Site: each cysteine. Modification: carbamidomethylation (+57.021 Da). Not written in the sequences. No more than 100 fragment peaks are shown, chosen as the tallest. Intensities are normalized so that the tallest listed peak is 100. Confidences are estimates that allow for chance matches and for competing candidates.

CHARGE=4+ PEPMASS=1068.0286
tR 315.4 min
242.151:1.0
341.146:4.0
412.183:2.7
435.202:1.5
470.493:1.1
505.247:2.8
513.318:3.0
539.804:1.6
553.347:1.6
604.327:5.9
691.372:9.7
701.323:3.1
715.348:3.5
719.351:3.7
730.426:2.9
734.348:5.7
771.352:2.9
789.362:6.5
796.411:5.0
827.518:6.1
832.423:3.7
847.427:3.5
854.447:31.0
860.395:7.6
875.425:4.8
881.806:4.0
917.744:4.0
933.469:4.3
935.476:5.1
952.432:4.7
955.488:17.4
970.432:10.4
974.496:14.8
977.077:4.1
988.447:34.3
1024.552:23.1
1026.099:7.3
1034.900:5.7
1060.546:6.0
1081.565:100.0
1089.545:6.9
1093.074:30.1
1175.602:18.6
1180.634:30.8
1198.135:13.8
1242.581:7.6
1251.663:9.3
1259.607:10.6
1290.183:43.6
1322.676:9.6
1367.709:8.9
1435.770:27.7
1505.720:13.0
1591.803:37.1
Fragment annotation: y_23^2 at 1290.18; b_10 at 988.45; y_19^2 at 1093.07; y_12 at 1435.77; y_10 at 1175.60; y_21^2 at 1198.14; b_10-H2O at 970.43; y_11 at 1322.68; b_9 at 860.40; b_8 at 789.36; y_7 at 827.52; b_8-H2O at 771.35; b_4 at 435.20
Putative IDs: {"HPEAPAGEAQPSSPSSCPSPLPSSLDHILFTSCPPVLVFR": "fairly confident"}
Mods: only the fixed ones; Molecular formula: C189H290N50O59S2; Mass error: +4.3 ppm; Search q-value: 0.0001; Neutral mass: 4268.085 Da; Order taken from the database: H1-A4, P5-E8, P11-C17, P18-S19, P20-L21, P22-I28, T31-C33, P34-R40

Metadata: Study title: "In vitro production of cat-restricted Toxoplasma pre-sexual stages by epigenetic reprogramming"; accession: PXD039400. Species listed for the study: Homo sapiens and Toxoplasma gondii RH. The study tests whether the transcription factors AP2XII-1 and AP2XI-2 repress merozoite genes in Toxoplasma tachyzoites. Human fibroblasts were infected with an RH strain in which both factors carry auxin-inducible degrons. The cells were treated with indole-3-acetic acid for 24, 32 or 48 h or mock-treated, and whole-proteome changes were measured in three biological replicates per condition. The sample: strain: RH AP2XII-1 mAID / AP2XI-2 mAID; material: infected human foreskin fibroblast cells; genotype: AP2XII-1 and AP2XI-2 conditional double knockdown (auxin-inducible degron); treatment: indole-3-acetic acid (AP2 depletion); time: 48 h; medium: DMEM with 10% fetal bovine serum. Cleaved with trypsin. The measurements were made on Q Exactive HF.